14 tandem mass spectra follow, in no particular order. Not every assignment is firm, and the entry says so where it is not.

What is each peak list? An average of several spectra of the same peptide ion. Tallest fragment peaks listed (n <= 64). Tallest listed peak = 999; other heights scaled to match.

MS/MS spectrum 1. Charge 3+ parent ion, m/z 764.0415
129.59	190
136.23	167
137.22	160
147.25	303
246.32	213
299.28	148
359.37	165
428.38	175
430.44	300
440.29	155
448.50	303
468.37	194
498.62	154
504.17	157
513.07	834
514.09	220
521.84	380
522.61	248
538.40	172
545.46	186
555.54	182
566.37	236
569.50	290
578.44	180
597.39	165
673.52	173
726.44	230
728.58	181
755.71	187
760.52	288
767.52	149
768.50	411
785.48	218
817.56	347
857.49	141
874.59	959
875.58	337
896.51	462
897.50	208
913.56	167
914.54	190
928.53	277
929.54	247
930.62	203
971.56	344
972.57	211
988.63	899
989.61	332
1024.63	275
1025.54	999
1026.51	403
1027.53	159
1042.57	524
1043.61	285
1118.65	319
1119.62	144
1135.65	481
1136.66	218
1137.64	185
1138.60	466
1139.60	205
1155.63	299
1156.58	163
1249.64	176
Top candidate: QGLFHSDQELFNGGSQDALVK, probability 0.99
Calculated monoisotopic mass: 2289.1026 Da
Cleavages seen: 15 of 20
Residues whose order the peaks leave open: Q1-L3, F4-D7
Fragment assignments:
| m/z | ion |
|---|---|
| 1025.54 | b9-NH3 |
| 874.59 | y9 |
| 988.63 | y10 |
| 1042.57 | b9 |
| 1135.65 | y11 |
| 896.51 | b8-NH3 |
| 1026.51 | b9-NH3 M+1 |
| 521.84 | b9²⁺ |
| 817.56 | y8 |
| 875.58 | y9 M+1 |
| 989.61 | y10 M+1 |
| 147.25 | y1 |
| 430.44 | y4 |
| 1155.63 | b10 |
| 569.50 | b10-H2O²⁺ |
| 760.52 | y7 |
| 1043.61 | b9 M+1 |
| 1024.63 | b9-H2O |
| 566.37 | b5-NH3 |
| 1136.66 | y11 M+1 |
| 785.48 | b7 |
| 246.32 | y2 |
| 897.50 | b8-NH3 M+1 |
| 545.46 | y5 |
| 728.58 | b13-H2O²⁺ |
| 578.44 | b10²⁺ |
| 428.38 | b4-H2O |
| 673.52 | y6 |
| 913.56 | b8 |
| 359.37 | y3 |
| 1156.58 | b10 M+1 |
| 767.52 | b7-H2O |
| 299.28 | b3 |
| 857.49 | y9-NH3 |

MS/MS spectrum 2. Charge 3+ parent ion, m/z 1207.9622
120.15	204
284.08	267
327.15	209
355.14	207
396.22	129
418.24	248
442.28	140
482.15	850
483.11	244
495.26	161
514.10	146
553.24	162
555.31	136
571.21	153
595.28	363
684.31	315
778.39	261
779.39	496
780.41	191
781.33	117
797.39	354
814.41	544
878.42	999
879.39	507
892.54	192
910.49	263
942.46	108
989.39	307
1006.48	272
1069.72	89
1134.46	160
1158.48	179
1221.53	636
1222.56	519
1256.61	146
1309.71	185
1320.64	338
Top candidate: LAGIDLTILSAQITQSTDFAELVSQQPWLSTM[Oxidation]K, probability 0.90
Calculated monoisotopic mass: 3620.8648 Da
Cleavages seen: 13 of 32
Residues whose order the peaks leave open: L1-I4, D5-T7, S10-I13, T14-L22, S30-K33
Fragment assignments:
| m/z | ion |
|---|---|
| 878.42 | y7 |
| 482.15 | y4 |
| 1221.53 | y10 |
| 1222.56 | y10 M+1 |
| 879.39 | y7 M+1 |
| 779.39 | b8-H2O |
| 595.28 | y5 |
| 797.39 | b8 |
| 1320.64 | y11 |
| 684.31 | b7 |
| 989.39 | y8-NH3 |
| 1006.48 | y8 |
| 910.49 | b9 |
| 483.11 | y4 M+1 |
| 327.15 | a4 |
| 355.14 | b4 |
| 120.15 | imm. F |
| 892.54 | b9-H2O |
| 780.41 | b8-H2O M+1 |
| 1309.71 | b13 |
| 1134.46 | y9 |
| 442.28 | a5 |
| 555.31 | a6 |
| 781.33 | y6 |

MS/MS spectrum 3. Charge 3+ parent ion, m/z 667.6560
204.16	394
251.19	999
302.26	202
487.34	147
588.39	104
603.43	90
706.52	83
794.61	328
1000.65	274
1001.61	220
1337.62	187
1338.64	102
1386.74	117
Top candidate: LHSEYM[Oxidation]SHPAFEAALPGK, probability 0.60
Fragment assignments:
| m/z | ion |
|---|---|
| 251.19 | b2 |
| 204.16 | y2 |
| 794.61 | b14²⁺ |
| 1000.65 | y10 |

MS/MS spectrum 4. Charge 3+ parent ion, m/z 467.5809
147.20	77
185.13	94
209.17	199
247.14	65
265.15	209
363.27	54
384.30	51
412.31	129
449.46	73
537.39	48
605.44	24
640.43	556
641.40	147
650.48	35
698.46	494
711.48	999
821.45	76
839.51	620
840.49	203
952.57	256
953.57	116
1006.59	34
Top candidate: LTYALQAAHQER, probability 0.90
Calculated monoisotopic mass: 1399.7208 Da
Cleavages seen: 4 of 11
Residues whose order the peaks leave open: L1-A4, A8-R12
Fragment assignments:
| m/z | ion |
|---|---|
| 711.48 | y6 |
| 839.51 | y7 |
| 640.43 | y5 |
| 952.57 | y8 |
| 840.49 | y7 M+1 |
| 641.40 | y5 M+1 |
| 953.57 | y8 M+1 |
| 821.45 | y7-H2O |
| 449.46 | b4 |
| 1006.59 | y9-NH3 |

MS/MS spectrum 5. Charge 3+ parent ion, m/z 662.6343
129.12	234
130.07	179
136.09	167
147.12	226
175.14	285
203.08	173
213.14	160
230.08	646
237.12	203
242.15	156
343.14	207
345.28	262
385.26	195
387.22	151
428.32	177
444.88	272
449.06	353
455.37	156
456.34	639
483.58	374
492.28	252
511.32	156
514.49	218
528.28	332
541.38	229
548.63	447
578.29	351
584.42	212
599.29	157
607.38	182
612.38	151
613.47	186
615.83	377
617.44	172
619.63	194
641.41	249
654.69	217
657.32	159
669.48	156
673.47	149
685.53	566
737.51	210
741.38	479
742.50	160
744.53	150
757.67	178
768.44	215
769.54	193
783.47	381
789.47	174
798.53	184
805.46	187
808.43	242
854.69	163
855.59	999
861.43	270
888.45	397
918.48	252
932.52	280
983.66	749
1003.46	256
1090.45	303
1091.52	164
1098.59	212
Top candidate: RAGQQAGNLSDFYENC[Carbamidomethyl]R, probability 0.99
Calculated monoisotopic mass: 1984.8810 Da
Cleavages seen: 10 of 16
Residues whose order the peaks leave open: R1-Q5, E14-C16
Fragment assignments:
| m/z | ion |
|---|---|
| 983.66 | b10 |
| 741.38 | y5 |
| 888.45 | y6 |
| 783.47 | b8 |
| 449.06 | b9²⁺ |
| 578.29 | y4 |
| 1090.45 | y8 |
| 175.14 | y1 |
| 444.88 | y6²⁺ |
| 1003.46 | y7 |
| 492.28 | b10²⁺ |
| 641.41 | a7 |
| 129.12 | a1 |
| 541.38 | b5 |
| 1098.59 | b11 |
| 584.42 | a6 |
| 385.26 | a4 |
| 136.09 | imm. Y |
| 1091.52 | y8 M+1 |
| 742.50 | y5 M+1 |
| 669.48 | b7 |
| 612.38 | b6 |

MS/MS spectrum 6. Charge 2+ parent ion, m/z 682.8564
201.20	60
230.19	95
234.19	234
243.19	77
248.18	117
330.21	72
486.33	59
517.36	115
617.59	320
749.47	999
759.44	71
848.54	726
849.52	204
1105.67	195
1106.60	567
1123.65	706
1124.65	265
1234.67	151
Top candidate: LQQFVTDGELSK, probability 0.90
Calculated monoisotopic mass: 1363.6983 Da
Cleavages seen: 4 of 11
Residues whose order the peaks leave open: L1-Q2, Q3-F4, T6-L10, S11-K12
Fragment assignments:
| m/z | ion |
|---|---|
| 749.47 | y7 |
| 848.54 | y8 |
| 1123.65 | y10 |
| 1106.60 | y10-NH3 |
| 617.59 | y11-H2O²⁺ |
| 1124.65 | y10 M+1 |
| 234.19 | y2 |
| 849.52 | y8 M+1 |
| 1105.67 | y10-H2O |
| 1234.67 | y11-NH3 |
| 517.36 | b4 |
| 330.21 | y3-NH3 |

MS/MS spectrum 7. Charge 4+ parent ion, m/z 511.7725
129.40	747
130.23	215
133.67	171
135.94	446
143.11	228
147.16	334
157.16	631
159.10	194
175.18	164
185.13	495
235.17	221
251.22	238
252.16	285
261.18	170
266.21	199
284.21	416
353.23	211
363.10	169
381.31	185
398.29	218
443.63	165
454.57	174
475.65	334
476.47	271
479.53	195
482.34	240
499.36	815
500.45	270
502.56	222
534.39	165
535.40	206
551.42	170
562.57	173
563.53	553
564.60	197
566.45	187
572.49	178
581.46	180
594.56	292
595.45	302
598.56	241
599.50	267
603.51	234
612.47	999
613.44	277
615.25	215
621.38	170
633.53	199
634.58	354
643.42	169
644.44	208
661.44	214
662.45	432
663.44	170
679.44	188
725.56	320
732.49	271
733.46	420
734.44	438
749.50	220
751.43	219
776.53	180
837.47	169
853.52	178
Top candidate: LAVQNHSLNGNGNILTNHK, probability 0.99
Calculated monoisotopic mass: 2043.0610 Da
Cleavages seen: 8 of 18
Residues whose order the peaks leave open: L1-A2, V3-N9, G10-G12, N17-H18
Fragment assignments:
| m/z | ion |
|---|---|
| 612.47 | y5 |
| 499.36 | y4 |
| 157.16 | a2 |
| 185.13 | b2 |
| 284.21 | y2 or b3 |
| 147.16 | y1 |
| 725.56 | y6 |
| 613.44 | y5 M+1 |
| 500.45 | y4 M+1 |
| 603.51 | b12²⁺ |
| 398.29 | y3 |
| 266.21 | b3-H2O or y2-H2O |
| 534.39 | y10²⁺ |

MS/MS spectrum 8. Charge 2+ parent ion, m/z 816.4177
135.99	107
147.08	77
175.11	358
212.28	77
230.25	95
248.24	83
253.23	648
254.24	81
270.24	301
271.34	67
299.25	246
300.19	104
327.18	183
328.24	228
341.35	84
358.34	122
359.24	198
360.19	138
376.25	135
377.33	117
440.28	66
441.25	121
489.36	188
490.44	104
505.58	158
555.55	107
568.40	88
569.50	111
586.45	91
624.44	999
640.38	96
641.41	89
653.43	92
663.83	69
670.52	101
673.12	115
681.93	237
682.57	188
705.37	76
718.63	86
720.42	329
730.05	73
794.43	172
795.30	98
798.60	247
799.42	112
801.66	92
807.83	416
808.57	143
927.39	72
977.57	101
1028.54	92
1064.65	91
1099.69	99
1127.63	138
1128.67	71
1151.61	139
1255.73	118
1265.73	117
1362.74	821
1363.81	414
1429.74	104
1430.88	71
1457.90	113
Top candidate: LRPNSSGSQTVQMAR, probability 0.99
Calculated monoisotopic mass: 1630.8209 Da
Cleavages seen: 10 of 14
Residues whose order the peaks leave open: L1-R2, G7-Q9, M13-A14
Fragment assignments:
| m/z | ion |
|---|---|
| 624.44 | y12-H2O²⁺ |
| 1362.74 | y13 |
| 253.23 | b2-NH3 |
| 807.83 | parent-H2O²⁺ |
| 1363.81 | y13 M+1 |
| 175.11 | y1 |
| 720.42 | b14-H2O²⁺ |
| 270.24 | b2 |
| 681.93 | y13²⁺ |
| 359.24 | y3-H2O |
| 489.36 | y9²⁺ |
| 1151.61 | y11 |
| 1127.63 | b11 |
| 1255.73 | b12 |
| 1265.73 | y12 |
| 1457.90 | b14 |
| 1429.74 | a14 |
| 977.57 | y9 |
| 1028.54 | b10 |
| 1064.65 | y10 |
| 586.45 | y5-H2O |
| 568.40 | b5 |
| 705.37 | y6 |
| 927.39 | b9 |
| 1128.67 | b11 M+1 |

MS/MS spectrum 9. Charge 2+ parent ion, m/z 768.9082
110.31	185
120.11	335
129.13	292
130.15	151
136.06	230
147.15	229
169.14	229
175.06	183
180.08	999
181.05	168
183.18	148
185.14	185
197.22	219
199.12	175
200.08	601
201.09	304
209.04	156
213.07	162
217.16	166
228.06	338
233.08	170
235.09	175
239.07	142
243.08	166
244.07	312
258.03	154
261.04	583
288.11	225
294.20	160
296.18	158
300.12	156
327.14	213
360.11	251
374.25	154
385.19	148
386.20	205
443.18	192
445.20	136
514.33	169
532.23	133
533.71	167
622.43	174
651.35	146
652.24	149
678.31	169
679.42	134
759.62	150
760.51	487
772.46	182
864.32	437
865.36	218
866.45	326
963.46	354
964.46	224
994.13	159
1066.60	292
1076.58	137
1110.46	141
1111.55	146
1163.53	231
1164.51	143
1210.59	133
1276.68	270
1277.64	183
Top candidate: LM[Oxidation]LSLVADFQQQK, probability 0.99
Calculated monoisotopic mass: 1535.8018 Da
Cleavages seen: 7 of 12
Residues whose order the peaks leave open: L1-M2, A7-D8, F9-Q12
Fragment assignments:
| m/z | ion |
|---|---|
| 261.04 | b2 |
| 864.32 | y7 |
| 963.46 | y8 |
| 120.11 | imm. F |
| 1276.68 | y11 |
| 1163.53 | y10 |
| 147.15 | y1 |
| 964.46 | y8 M+1 |
| 865.36 | y7 M+1 |
| 386.20 | y3-NH3 |
| 443.18 | b4-H2O |
| 1277.64 | y11 M+1 |
| 233.08 | a2 |
| 678.31 | y5 |
| 243.08 | b2-H2O |
| 374.25 | b3 |
| 385.19 | y3-H2O |
| 1164.51 | y10 M+1 |
| 1076.58 | y9 |

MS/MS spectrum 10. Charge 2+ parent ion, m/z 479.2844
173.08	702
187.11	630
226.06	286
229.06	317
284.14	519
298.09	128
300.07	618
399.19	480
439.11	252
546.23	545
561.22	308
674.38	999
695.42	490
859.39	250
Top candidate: LVAEGLLDK, probability 0.60
Fragment assignments:
| m/z | ion |
|---|---|
| 674.38 | y6 |
| 284.14 | b3 |

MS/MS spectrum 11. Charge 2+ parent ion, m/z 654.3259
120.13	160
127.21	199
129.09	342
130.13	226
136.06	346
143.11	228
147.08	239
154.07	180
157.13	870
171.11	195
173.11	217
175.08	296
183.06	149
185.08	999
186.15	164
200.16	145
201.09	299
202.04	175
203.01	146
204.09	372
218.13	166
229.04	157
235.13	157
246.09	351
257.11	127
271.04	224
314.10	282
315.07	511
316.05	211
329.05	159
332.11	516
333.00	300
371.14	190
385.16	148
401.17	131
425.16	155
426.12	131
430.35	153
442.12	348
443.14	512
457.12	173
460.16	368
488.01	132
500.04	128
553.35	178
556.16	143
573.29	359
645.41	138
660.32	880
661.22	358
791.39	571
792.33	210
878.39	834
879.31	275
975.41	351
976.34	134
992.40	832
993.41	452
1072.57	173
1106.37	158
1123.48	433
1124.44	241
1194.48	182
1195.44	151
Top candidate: LAMNSMSLQQGK, probability 0.99
Calculated monoisotopic mass: 1306.6373 Da
Cleavages seen: 11 of 11
Residues whose order the peaks leave open: none
Fragment assignments:
| m/z | ion |
|---|---|
| 185.08 | b2 |
| 660.32 | y6 |
| 157.13 | a2 |
| 878.39 | y8 |
| 992.40 | y9 |
| 791.39 | y7 |
| 332.11 | y3 |
| 443.14 | y4-NH3 |
| 993.41 | y9 M+1 |
| 1123.48 | y10 |
| 204.09 | y2 |
| 460.16 | y4 |
| 573.29 | y5 |
| 661.22 | y6 M+1 |
| 442.12 | y4-H2O |
| 129.09 | y1-H2O |
| 314.10 | y3-H2O |
| 879.31 | y8 M+1 |
| 1124.44 | y10 M+1 |
| 147.08 | y1 |
| 792.33 | y7 M+1 |
| 1194.48 | y11 |
| 1195.44 | y11 M+1 |
| 645.41 | parent-H2O²⁺ |

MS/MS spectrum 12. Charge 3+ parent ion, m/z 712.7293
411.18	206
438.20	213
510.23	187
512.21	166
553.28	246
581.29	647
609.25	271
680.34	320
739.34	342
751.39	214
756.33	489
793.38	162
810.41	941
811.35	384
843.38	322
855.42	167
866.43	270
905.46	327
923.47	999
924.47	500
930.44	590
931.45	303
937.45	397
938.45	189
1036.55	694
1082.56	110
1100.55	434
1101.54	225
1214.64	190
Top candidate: LTGLAPADAILVASSILHM[Oxidation]LN, probability 0.90
Calculated monoisotopic mass: 2135.1660 Da
Cleavages seen: 8 of 20
From protein: Phosphoenolpyruvate carboxylase 1 (PEP1, P04711)
Residues whose order the peaks leave open: L1-P6, A7-D8, V12-A13, I16-N21
Fragment assignments:
| m/z | ion |
|---|---|
| 923.47 | b10 |
| 810.41 | b9 |
| 1036.55 | b11 |
| 930.44 | y8 |
| 924.47 | b10 M+1 |
| 756.33 | y6 |
| 1100.55 | y10 |
| 811.35 | b9 M+1 |
| 739.34 | b8 |
| 905.46 | b10-H2O |
| 843.38 | y7 |
| 931.45 | y8 M+1 |
| 553.28 | b6 |
| 1101.54 | y10 M+1 |
| 438.20 | b5-H2O |
| 510.23 | b11-H2O²⁺ or b11-NH3²⁺ |
| 512.21 | y4-H2O |
| 793.38 | b9-NH3 |
| 1082.56 | y10-H2O |

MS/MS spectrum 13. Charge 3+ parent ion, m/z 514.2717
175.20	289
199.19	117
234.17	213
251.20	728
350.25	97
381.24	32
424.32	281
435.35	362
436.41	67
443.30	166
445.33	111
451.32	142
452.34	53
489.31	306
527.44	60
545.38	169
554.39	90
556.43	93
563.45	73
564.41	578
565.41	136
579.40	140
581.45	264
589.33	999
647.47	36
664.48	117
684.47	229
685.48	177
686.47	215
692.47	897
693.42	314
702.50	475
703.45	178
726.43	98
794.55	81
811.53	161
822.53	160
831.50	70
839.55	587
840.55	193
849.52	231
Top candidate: LHALEQFLTPDEK, probability 0.99
Calculated monoisotopic mass: 1539.7933 Da
Cleavages seen: 7 of 12
Residues whose order the peaks leave open: L1-H2, A3-L4, P10-K13
Fragment assignments:
| m/z | ion |
|---|---|
| 589.33 | y5 |
| 692.47 | b6 |
| 251.20 | b2 |
| 839.55 | b7 |
| 564.41 | b5 |
| 702.50 | y6 |
| 435.35 | b4 |
| 693.42 | b6 M+1 |
| 489.31 | y8²⁺ |
| 849.52 | y7 |
| 684.47 | y6-H2O |
| 840.55 | b7 M+1 |
| 703.45 | y6 M+1 |
| 822.53 | b7-NH3 |
| 565.41 | b5 M+1 |
| 831.50 | y7-H2O |
| 436.41 | b4 M+1 |
| 527.44 | b9²⁺ |

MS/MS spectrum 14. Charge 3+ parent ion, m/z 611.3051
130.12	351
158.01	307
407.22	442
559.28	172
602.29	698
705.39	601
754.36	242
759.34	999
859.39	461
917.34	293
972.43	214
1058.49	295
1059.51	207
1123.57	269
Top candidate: LAIHVYGC[Carbamidomethyl]NSDIAEAAK, probability 0.60
Fragment assignments:
| m/z | ion |
|---|---|
| 602.29 | y6 |
| 407.22 | a4 |
| 130.12 | y1-NH3 |
| 754.36 | b7 |
| 559.28 | y11-H2O²⁺ |

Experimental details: The sample derives from Zea mays. Fragmented by HCD. Fragment masses are of low resolution, good to about 0.5 m/z.